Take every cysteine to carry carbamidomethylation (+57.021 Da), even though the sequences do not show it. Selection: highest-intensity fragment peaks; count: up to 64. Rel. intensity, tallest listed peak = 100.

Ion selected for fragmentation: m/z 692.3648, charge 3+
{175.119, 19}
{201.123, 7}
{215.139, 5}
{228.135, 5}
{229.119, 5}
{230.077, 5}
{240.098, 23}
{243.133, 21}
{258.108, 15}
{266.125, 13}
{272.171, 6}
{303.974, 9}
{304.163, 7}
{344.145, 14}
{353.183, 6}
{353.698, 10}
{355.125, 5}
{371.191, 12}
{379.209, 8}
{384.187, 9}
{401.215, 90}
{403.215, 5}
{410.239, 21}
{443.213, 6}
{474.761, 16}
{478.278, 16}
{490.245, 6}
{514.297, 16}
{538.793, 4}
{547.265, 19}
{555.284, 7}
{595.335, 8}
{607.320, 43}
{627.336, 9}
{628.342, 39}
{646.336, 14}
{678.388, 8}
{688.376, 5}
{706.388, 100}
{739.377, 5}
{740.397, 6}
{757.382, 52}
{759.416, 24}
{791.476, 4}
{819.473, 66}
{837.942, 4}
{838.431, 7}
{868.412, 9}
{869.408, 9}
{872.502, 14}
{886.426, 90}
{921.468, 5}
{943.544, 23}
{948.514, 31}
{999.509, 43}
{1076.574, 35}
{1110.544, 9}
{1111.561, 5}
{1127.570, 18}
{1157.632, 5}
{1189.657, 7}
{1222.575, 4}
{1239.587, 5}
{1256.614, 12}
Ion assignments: y1 +R 175.12 | y2 +E 304.16 | y3 +P 401.22 | y4 +L 514.30 | y5 +N 628.34 | y6 +E 757.38 | y7 +E 886.43 | y8 +L 999.51 | y9 +Q 1127.57 | y10 +E 1256.61 | b2 +HQ 266.13 | b3 +L 379.21 | b4 +V 478.28 | b5 +E 607.32 | b6 +V 706.39 | b6²⁺ 353.70 | b7 +I 819.47 | b7²⁺ 410.24 | b8 +E 948.51 | b8²⁺ 474.76 | b9 +Q 1076.57 | b9²⁺ 538.79 | b10 +L 1189.66 | b10²⁺ 595.34 | b14²⁺ 837.94 | y3-NH3 384.19 | y6-H2O 739.38 | y7-H2O 868.41 | y7-NH3 869.41 | y9-NH3 1110.54 | y9-H2O²⁺ 555.28 | y10-NH3 1239.59 | b6-H2O 688.38 | a7 791.48 | int VE-CO 201.12 | int IE-CO 215.14 | int NL 228.14 | int VE 229.12 | int EQ-H2O 240.10 | int IE 243.13 | int EQ 258.11 | int IEQ-H2O 353.18 | int IEQ 371.19
Possible identities:
#1 HQLVEVIEQLEENLPER - 99%
Chemical formula: C90H147N25O31
Explained intensity: 82%
Backbone bonds with an ion: 15 of 16
Protein: Synemin (SYNM, E1BIS6)
Protein's organism: Bos taurus
Observed mass: 2074.073 Da
Stretches of unproven order: H1-Q2

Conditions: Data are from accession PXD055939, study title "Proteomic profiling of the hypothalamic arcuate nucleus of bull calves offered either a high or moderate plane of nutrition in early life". The sample under study is from Bos taurus. The study asks how a high versus moderate plane of nutrition from 2 to 12 weeks of age affects the proteome of the hypothalamic arcuate nucleus in dairy bull calves, in the context of earlier reproductive development. Arcuate nucleus tissue was collected at 12 weeks of age from calves in both diet groups and analysed by label-free proteomics, alongside miRNA and mRNA sequencing. Recorded for this sample: material: hypothalamic arcuate nucleus. Protease for the digest: trypsin. MS2 spectra: HCD, acquired on Q Exactive HF.